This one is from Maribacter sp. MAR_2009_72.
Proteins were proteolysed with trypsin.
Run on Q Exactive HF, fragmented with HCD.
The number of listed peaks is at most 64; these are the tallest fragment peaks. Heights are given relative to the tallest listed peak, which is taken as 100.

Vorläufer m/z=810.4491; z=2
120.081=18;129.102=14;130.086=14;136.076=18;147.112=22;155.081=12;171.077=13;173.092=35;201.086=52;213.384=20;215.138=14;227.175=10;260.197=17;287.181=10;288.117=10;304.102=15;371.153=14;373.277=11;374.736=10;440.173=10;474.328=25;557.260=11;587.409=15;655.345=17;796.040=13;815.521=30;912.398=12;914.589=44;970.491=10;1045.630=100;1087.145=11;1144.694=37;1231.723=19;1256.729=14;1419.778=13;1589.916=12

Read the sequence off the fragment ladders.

Precursor m/z 810.4491 at 2+ works out to 1618.884 Da neutral mass.

y series from the C-terminal end, starting value H2O + H+ (19.018):
y1 147.112: +128.094 = K
y2 260.197: +113.085 = L/I
y3 373.277: +113.080 = L/I
y4 474.328: +101.051 = T
y5 587.409: +113.081 = L/I
y7 815.521: +228.112 = perhaps D + L/I, or E + V, or M + P (order unknown)
y8 914.589: +99.068 = V
y9 1045.630: +131.041 = M
y10 1144.694: +99.064 = V
y11 1231.723: +87.029 = S
Delta mass, final y ion to intact peptide (MH+): 388.17 = a gap (residues unknown)

b series, N-terminal residue first, counted from a proton (1.007):
b2 201.086: +200.079 = perhaps A + E, or C + P (order unknown)
b3 288.117: +87.031 = S

Across the two ladders, b 288.117 to the complement of y 1231.723: 101.06 = T

Sequence with mass gaps: [200.079 Da]STSVMV[228.112 Da]LTLLK. Each L may be isoleucine.

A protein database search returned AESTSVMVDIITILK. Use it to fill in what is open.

200.079 = AE (calculated 200.080)
228.112 = DI (calculated 228.111)
Its calculated mass is 1618.885 Da, and the precursor gives 1618.884.

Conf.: almost certain, 99%
Peak labels: 1045.630: y(9); 201.086: b(2); 914.589: y(8); 1144.694: y(10); 173.092: a(2); 815.521: y(7); 474.328: y(4); 147.112: y(1); 1231.723: y(11); 260.197: y(2); 587.409: y(5); 130.086: y(1)-NH3; 215.138: internal IT; 371.153: b(4)-H2O; 129.102: y(1)-H2O; 557.260: b(6)-H2O; 373.277: y(3); 288.117: b(3); 227.175: internal II